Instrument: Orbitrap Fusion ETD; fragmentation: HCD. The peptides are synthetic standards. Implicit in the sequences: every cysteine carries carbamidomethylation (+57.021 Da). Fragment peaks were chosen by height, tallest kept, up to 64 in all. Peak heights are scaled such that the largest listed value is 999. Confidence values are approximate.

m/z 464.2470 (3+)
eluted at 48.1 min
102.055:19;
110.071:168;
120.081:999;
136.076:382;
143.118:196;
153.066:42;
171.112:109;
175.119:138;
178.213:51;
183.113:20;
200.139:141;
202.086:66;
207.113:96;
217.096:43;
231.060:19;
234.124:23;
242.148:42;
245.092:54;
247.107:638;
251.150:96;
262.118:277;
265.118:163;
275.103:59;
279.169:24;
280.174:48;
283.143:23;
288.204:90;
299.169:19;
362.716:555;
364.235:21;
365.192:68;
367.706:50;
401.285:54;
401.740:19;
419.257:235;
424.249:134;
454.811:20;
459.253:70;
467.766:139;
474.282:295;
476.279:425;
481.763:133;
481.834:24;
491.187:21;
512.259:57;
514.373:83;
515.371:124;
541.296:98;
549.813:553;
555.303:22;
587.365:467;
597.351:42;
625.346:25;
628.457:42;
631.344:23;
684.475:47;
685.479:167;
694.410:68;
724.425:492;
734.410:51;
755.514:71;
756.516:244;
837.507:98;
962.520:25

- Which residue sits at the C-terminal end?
  That is arginine (R).

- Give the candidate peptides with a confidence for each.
  EYFNIHLWLR
Certainty: 0.99

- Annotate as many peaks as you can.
  120.081: imm F, 362.716: y5++, 549.813: y8++, 724.425: y5, 587.365: y4, 476.279: y7++, 136.076: imm Y, 474.282: y3, 262.118: FN internal, 419.257: y6++, 110.071: imm H, 265.118: a2, 467.766: y7-NH3++, 175.119: y1, 837.507: y6, 541.296: y8-NH3++, 251.150: IH internal, 288.204: y2, 365.192: NIH internal, 275.103: b2-H2O, 512.259: FNIH internal, 234.124: FN-CO internal, 631.344: y9++, 364.235: IHL internal, 102.055: a1